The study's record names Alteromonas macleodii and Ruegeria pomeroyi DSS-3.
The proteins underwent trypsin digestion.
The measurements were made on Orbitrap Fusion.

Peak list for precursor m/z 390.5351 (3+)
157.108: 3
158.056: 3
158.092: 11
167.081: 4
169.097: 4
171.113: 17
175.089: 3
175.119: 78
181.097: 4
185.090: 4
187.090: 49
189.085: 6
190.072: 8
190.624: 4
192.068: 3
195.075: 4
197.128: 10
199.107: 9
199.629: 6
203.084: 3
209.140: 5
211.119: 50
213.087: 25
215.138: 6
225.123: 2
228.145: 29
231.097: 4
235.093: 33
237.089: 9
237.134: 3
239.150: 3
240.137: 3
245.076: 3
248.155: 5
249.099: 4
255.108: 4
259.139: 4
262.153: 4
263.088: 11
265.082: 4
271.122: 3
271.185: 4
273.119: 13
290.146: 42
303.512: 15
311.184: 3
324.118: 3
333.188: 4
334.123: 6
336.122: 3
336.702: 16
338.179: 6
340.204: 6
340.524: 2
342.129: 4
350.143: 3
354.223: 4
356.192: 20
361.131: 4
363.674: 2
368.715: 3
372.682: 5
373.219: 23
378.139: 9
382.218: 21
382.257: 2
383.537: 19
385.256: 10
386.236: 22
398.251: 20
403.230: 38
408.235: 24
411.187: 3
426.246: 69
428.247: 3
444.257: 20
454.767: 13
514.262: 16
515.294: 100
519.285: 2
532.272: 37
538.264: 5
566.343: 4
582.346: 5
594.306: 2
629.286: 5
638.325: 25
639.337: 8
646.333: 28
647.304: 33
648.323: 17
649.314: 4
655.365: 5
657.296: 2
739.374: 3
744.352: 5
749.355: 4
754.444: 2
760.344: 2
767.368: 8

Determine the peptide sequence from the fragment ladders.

The precursor at m/z 390.5351, charge 3+, has a neutral mass of 1168.583 Da.

y ions read from the C-terminal end; the starting point is water plus a proton (19.018):
y1 175.119: +156.101 = R
y2 290.146: +115.027 = D
y3 403.230: +113.084 = L/I
y4 532.272: +129.042 = E
y5 647.304: +115.032 = D
y6 744.352: +97.048 = P
Step from the final y ion to the whole peptide (MH+): 425.24 = a gap, not read here

Reading the b ions from the N-terminus, with a proton (1.007) as the start:
b2 228.145: +227.138 = a mass that would fit A + R, or L/I + N, or Q + V
b4 426.246: +198.101 = a mass that would fit P + T
b6 638.325: +212.079 = a mass that would fit D + P
b7 767.368: +129.043 = E
End of the b ladder to MH+ - H2O: 384.21 = a gap, not read here

The steps fix <227.138><198.101>PDELDR, where a mass stands for residues that they leave open. Mass does not tell L from I, so L stands for either.

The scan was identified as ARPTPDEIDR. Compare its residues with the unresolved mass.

AR accounts for the 227.138 gap (calc. 227.138).
PT accounts for the 198.101 gap (calc. 198.100).
Total: 1168.584 Da calculated, 1168.583 Da from the precursor.

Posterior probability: 99%
Fragment ions:
  175.119 y1
  426.246 b4
  211.119 b2-NH3
  290.146 y2
  403.230 y3
  532.272 y4
  647.304 y5
  228.145 b2
  213.087 internal PD
  638.325 b6
  408.235 b4-H2O
  398.251 a4
  171.113 internal PT-CO
  514.262 y4-H2O
  273.119 y2-NH3
  158.092 y1-NH3
  199.107 internal PT
  767.368 b7
  629.286 y5-H2O
  372.682 y6++
  744.352 y6
  181.097 internal PT-H2O
  342.129 internal PDE
  262.153 b5++
  749.355 b7-H2O
  245.076 internal DE
  324.118 internal PDE-H2O
  739.374 a7
  411.187 internal PTPD
  157.108 y1-H2O
  363.674 y6-H2O++